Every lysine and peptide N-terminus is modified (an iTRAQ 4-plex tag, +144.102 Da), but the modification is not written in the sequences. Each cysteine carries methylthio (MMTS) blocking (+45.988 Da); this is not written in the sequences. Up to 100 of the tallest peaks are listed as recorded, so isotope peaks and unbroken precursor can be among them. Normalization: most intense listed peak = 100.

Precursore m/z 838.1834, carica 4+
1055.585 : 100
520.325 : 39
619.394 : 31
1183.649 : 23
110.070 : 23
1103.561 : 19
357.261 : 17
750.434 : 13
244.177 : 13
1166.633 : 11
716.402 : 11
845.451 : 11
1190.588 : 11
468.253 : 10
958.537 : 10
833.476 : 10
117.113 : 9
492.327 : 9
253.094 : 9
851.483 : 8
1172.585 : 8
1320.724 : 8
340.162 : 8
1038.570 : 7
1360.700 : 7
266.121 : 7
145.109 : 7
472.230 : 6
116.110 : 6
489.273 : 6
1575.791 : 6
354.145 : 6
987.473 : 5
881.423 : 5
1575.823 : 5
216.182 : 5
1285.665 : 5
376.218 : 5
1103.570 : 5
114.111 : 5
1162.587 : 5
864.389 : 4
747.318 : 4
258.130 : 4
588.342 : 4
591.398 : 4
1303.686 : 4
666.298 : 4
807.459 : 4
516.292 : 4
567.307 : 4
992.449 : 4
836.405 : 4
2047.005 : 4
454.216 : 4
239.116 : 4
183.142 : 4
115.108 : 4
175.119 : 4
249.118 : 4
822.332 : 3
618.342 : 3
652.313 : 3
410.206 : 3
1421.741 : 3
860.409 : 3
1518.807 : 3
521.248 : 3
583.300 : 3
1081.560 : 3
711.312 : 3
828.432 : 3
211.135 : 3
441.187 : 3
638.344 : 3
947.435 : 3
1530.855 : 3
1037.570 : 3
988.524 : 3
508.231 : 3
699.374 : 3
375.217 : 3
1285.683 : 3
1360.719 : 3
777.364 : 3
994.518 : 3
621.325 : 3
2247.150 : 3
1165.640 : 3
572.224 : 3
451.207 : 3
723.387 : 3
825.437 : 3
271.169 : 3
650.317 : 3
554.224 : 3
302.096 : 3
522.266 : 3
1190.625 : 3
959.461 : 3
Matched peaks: 175.119 is y1, 489.273 is y4, 588.342 is y5, 716.402 is y6, 845.451 is y7, 958.537 is y8, 1055.585 is y9, 1183.649 is y10, 1320.724 is y11, 1421.741 is y12, 1518.807 is y13, 1575.823 is y14, 2047.005 is y19, 2247.150 is y21, 244.177 is b1, 357.261 is b2, 520.325 is b3, 619.394 is b4, 750.434 is b5, 851.483 is b6, 988.524 is b7, 1103.570 is b8, 1190.588 is b9, 1303.686 is b10, 1360.700 is b11, 699.374 is y6-NH3, 828.432 is y7-NH3, 1037.570 is y9-H2O, 1038.570 is y9-NH3, 1165.640 is y10-H2O, 1166.633 is y10-NH3, 833.476 is b6-H2O, 1172.585 is b9-H2O, 1285.665 is b10-H2O, 216.182 is a1, 492.327 is a3, 591.398 is a4, 239.116 is internal TH, 253.094 is internal HD, 302.096 is internal GED, 110.070 is imm H, 145.109 is tag ion, 114.111 is tag reporter, 115.108 is tag reporter, 116.110 is tag reporter, 117.113 is tag reporter
Rank 1: VIYVMTHDSIGLGEDGPTHQPIEQVNSLR, probability 99%
Modifications: only the fixed ones | Theoretical neutral mass: 3348.6894 Da | Precursor mass error: +4.5 ppm | Intensity explained: 69% | Backbone bonds with an ion: 23 of 28 | Source protein: Transketolase (tkt-2, B7JBD0) | Precursor neutral mass: 3348.704 Da | Stretches of unproven order: L12-D15, N26-L28

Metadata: In terms of species, the sample is from Acidithiobacillus ferrooxidans ATCC 53993. Cells washed, sonicated; proteins precipitated, reduced (TCEP), alkylated (MMTS), trypsin-digested, iTRAQ 4-plex labelled (114 control, 115 adapted 100 mM CdSO4, 116 75 mM CdSO4 shock), pooled; nanoLC C18 250 min gradient, TripleTOF 5600 IDA. The sample: strain: ATCC 53993; material: cells; itraq mix: control (114), adapted to 100 mM CdSO4 (115), 60 min shock in 75 mM CdSO4 (116). Proteolysis was carried out with trypsin. What were the spectra measured on? TripleTOF 5600.